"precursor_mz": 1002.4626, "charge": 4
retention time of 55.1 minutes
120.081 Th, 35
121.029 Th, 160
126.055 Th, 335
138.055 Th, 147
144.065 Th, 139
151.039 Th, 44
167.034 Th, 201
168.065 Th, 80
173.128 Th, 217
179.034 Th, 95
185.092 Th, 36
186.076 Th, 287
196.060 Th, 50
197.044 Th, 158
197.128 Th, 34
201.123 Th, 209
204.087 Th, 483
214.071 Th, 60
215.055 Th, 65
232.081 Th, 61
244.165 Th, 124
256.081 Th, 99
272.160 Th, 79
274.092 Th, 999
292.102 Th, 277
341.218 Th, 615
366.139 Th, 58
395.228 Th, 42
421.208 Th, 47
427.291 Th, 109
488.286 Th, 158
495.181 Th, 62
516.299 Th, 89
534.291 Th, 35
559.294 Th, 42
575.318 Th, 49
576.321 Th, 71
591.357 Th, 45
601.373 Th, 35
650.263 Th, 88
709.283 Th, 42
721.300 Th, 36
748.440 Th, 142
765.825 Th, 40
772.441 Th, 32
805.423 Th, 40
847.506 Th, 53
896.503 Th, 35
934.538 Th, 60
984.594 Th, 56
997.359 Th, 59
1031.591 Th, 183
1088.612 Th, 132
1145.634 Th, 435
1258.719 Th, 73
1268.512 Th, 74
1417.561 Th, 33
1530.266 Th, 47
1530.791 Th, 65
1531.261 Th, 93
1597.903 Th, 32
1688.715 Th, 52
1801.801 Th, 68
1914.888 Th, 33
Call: no confident match
Measured neutral mass: 4005.821 Da

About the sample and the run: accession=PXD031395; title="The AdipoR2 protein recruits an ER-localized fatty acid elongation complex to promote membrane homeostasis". Species in the dataset: Caenorhabditis elegans and Homo sapiens. Experimental condition: strain: HEK293; material: cells; extract: anti-HA immunoprecipitate; method: Q Exactive HF, HCD. Proteins were cut into peptides with trypsin. Tandem mass spectra were obtained by HCD.